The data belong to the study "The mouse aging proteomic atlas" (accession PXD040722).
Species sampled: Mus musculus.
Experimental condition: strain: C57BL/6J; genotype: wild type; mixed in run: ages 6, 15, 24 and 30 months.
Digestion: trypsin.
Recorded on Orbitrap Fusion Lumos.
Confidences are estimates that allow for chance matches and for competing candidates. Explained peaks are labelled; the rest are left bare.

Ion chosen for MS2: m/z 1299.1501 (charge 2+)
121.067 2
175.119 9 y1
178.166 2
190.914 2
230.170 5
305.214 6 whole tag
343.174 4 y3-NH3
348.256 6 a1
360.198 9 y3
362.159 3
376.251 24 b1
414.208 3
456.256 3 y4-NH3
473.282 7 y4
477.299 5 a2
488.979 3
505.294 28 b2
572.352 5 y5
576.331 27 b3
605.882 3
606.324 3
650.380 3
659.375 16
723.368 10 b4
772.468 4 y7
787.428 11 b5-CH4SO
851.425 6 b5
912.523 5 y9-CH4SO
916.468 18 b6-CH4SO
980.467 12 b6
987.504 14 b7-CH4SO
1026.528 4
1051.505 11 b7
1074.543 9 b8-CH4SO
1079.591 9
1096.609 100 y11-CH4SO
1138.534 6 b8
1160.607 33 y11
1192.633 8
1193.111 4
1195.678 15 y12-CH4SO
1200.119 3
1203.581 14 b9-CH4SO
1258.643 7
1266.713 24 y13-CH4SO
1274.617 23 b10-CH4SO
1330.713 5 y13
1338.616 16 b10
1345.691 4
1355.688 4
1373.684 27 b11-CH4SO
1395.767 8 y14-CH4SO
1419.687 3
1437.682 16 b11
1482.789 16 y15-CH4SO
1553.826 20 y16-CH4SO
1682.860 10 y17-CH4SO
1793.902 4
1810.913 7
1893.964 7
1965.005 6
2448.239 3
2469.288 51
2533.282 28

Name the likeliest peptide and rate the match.
(+304.21)-AEAM(+15.99)QEASEAVPSGM(+15.99)LSVLGQR 99%

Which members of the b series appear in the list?
b1, b2, b3, b4, b5, b6, b7, b8, b10 and b11.

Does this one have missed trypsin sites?
The peptide contains none.